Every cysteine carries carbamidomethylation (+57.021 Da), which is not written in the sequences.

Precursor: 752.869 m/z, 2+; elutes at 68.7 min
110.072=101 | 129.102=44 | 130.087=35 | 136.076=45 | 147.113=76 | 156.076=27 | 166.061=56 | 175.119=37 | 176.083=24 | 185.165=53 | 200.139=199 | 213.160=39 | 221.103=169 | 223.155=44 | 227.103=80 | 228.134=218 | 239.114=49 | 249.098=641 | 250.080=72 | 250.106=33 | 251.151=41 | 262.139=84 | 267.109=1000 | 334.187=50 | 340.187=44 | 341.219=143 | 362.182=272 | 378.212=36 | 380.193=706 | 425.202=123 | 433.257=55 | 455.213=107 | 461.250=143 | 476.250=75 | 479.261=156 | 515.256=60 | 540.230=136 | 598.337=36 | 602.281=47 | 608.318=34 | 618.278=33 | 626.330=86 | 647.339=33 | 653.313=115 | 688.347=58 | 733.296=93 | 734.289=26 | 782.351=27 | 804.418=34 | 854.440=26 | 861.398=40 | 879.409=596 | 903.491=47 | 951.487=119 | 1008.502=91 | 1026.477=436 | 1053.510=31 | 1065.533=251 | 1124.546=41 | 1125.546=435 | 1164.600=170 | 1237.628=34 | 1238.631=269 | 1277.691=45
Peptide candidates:
- EHIVFPEIDYDK: 0.99
Calculated mass: 1503.7246 Da | Explained intensity: 73% | Cleavages seen: 11 of 11 | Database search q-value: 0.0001 | Order taken from the database: none
Interpreted peaks: 147.11 [y1+] | 262.14 [y2+] | 425.20 [y3+] | 540.23 [y4+] | 653.31 [y5+] | 782.35 [y6+] | 879.41 [y7+] | 1026.48 [y8+] | 1125.55 [y9+] | 1238.63 [y10+] | 688.35 [y11++] | 267.11 [b2+] | 380.19 [b3+] | 479.26 [b4+] | 626.33 [b5+] | 129.10 [y1-H2O+] | 130.09 [y1-NH3+] | 861.40 [y7-H2O+] | 249.10 [b2-H2O+] | 362.18 [b3-H2O+] | 461.25 [b4-H2O+] | 608.32 [b5-H2O+] | 239.11 [a2+] | 598.34 [a5+] | 185.17 [internal-IV-CO] | 213.16 [internal-IV] | 223.16 [internal-HI-CO] | 227.10 [internal-PE] | 251.15 [internal-HI] | 340.19 [internal-PEI] | 455.21 [internal-PEID] | 618.28 [internal-PEIDY] | 110.07 [immonium H] | 136.08 [immonium Y]

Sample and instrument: Organism: Methylocystis hydrogenophila. Sample conditions: strain: SC2; material: cells. The enzyme used for digestion was trypsin. Recorded on Q Exactive.